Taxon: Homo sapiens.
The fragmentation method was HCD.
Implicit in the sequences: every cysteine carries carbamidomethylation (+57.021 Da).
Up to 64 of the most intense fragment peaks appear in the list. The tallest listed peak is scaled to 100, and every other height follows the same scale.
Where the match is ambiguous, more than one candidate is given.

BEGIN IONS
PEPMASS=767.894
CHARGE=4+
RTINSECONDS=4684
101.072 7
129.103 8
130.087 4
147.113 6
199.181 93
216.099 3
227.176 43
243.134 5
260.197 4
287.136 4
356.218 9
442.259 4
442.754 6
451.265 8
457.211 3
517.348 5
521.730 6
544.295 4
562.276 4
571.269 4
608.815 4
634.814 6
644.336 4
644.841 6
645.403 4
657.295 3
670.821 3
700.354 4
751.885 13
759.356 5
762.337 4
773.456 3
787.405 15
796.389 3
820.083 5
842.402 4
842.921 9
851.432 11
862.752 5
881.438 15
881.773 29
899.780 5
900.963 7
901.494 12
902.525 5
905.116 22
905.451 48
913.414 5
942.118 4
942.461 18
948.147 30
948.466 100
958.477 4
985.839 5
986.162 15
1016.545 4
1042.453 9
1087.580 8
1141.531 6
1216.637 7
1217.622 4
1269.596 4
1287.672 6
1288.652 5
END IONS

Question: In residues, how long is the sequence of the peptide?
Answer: Its length is 28 residues.

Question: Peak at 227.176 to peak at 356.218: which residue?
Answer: The gap comes to 129.042. The residue that fits is glutamate (E), residue mass 129.043.

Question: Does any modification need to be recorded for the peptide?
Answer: No reportable modification.

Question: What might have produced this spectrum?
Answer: LLEAGQARDAQDVQASQAEADQQQTRLK
Estimated confidence: very high, 99%

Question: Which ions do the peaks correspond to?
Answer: Imm-Q at 101.072, y1-H2O+ at 129.103, y1-NH3+ at 130.087, y1+ at 147.113, a2+ at 199.181, int. SQ at 216.099, b2+ at 227.176, int. LE at 243.134, y2+ at 260.197, int. QAS at 287.136, b3+ at 356.218, y7-H2O++ at 442.259, y7-NH3++ at 442.754, y7++ at 451.265, y4+ at 517.348, y9++ at 544.295, y10++ at 608.815, b12++ at 634.814, y11++ at 644.336, y11++ 13C at 644.841, y5+ at 645.403, y13++ at 751.885, y6+ at 773.456, y14++ at 787.405, y15-NH3++ at 842.921, y15++ at 851.432, y24+++ at 881.438, y24+++ 13C at 881.773, y16++ at 900.963, y25+++ at 905.116, y25+++ 13C at 905.451, y17++ at 958.477, y27+++ at 985.839, y8+ at 1016.545, y9+ at 1087.580, y10+ at 1216.637, y11+ at 1287.672

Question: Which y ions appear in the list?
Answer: y1, y2, y4, y5, y6, y7, y8, y9, y10, y11, y13, y14, y15, y16, y17, y24, y25 and y27.

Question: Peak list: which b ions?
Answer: b2, b3 and b12.